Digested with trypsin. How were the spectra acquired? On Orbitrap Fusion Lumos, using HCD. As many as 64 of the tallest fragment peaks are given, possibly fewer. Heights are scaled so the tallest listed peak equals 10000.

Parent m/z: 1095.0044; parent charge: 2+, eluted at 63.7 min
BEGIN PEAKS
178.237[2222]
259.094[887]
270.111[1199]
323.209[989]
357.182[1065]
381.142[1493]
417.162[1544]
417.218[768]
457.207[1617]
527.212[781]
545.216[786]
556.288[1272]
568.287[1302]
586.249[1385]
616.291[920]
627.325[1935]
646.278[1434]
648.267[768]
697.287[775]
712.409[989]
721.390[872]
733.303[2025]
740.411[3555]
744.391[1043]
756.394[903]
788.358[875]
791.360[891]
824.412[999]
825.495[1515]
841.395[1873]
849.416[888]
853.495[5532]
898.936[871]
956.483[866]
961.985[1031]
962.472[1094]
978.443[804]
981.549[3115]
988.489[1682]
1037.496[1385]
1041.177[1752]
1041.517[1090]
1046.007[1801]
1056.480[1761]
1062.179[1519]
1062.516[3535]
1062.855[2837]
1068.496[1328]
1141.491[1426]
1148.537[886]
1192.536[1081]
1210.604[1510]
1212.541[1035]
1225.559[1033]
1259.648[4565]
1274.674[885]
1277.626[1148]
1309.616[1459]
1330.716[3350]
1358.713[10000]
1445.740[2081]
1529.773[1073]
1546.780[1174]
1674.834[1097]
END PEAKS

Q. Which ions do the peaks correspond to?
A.
259.09 y2-H2O
357.18 b3
417.16 y4-H3PO4
545.22 y5-H3PO4
556.29 b5
627.33 b6
646.28 y6-H3PO4
712.41 a7
733.30 y7-H3PO4
740.41 b7
825.50 a8
853.50 b8
981.55 b9
1046.01 precursor-H3PO4²⁺
1259.65 b11
1330.72 a12
1358.71 b12
1445.74 b13
1529.77 b14-NH3
1546.78 b14
1674.83 b15

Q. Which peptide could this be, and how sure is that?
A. RAEAQALLQDYVSTQS(ph)AEE
Reliability: confident
Alternative assignments: -

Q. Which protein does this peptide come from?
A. Alanyl-tRNA editing protein Aarsd1 (Aarsd1, Q3THG9), residues 394 to 412 (other genes whose proteins hold it: 1).

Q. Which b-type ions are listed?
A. b3, b5, b6, b7, b8, b9, b11, b12, b13, b14 and b15.

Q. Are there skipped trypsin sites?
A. The number of missed sites is 1: after R1.